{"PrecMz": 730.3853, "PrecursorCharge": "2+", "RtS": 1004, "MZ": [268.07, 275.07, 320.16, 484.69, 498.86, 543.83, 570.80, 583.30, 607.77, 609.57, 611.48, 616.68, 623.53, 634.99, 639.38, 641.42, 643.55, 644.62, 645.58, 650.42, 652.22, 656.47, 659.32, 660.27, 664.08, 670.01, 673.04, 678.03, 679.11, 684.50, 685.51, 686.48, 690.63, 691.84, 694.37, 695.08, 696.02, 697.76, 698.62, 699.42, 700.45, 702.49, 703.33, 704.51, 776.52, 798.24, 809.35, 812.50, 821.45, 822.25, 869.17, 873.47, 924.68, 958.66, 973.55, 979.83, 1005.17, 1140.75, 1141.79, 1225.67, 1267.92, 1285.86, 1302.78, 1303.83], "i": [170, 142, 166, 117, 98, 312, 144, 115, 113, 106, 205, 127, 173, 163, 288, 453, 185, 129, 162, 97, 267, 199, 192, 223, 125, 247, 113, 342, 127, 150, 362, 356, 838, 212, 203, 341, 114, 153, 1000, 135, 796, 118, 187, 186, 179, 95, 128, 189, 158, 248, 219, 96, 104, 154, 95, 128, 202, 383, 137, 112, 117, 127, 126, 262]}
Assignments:
1140.75  y10
543.83  b9 2+
639.38  y5
1303.83  y11
776.52  y6
320.16  b2
821.45  b7
958.66  b8
684.50  b6
1141.79  y10 isotope
1285.86  b11
Best hit: RYPGPLHHQAQR (confidence 95%)
Chemical formula: C64H98N24O16
Mass error: -2.2 ppm
Explained intensity: 17%
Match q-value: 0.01
Precursor neutral mass: 1458.756 Da

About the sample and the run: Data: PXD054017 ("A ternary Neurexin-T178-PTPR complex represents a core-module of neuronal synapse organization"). Species listed for the study: Mus musculus and Rattus norvegicus. Experimental condition: material: brain membrane fraction; treatment: affinity purification with anti-GBRG2; method: Orbitrap Elite, CID top10. Peptides were generated by digestion with trypsin. The peptide ions were fragmented by CID. Fragment m/z values are accurate only to about 0.5.